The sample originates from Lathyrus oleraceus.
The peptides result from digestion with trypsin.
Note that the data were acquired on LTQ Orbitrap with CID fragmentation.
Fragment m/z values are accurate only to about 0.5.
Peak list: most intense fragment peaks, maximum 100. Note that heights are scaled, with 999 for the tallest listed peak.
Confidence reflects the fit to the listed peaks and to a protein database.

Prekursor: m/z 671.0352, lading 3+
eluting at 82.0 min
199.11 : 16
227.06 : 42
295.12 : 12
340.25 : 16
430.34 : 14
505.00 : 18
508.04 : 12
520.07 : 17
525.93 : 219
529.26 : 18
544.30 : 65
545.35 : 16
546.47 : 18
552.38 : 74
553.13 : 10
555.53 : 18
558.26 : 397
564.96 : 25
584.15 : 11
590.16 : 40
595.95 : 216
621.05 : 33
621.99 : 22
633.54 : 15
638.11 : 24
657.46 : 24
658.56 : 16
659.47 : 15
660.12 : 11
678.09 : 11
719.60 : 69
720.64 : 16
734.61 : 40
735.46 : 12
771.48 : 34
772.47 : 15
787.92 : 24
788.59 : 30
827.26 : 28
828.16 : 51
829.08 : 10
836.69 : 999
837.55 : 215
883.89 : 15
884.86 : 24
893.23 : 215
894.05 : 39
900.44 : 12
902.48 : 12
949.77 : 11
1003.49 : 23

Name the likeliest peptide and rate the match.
{"LLLPHYRDTMNINALAR": "near certain, 99%"}

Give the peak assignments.
227.06: b2, 525.93: y13+++, 544.30: y5, 545.35: y5 isotope, 558.26: y14+++, 595.95: y15+++, 621.05: b10++, 638.11: y11++, 657.46: y6, 734.61: b12++, 771.48: y7, 772.47: y7 isotope, 787.92: y13++, 836.69: y14++, 893.23: y15++, 1003.49: y9

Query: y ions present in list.
y5, y6, y7, y9, y11, y13, y14 and y15.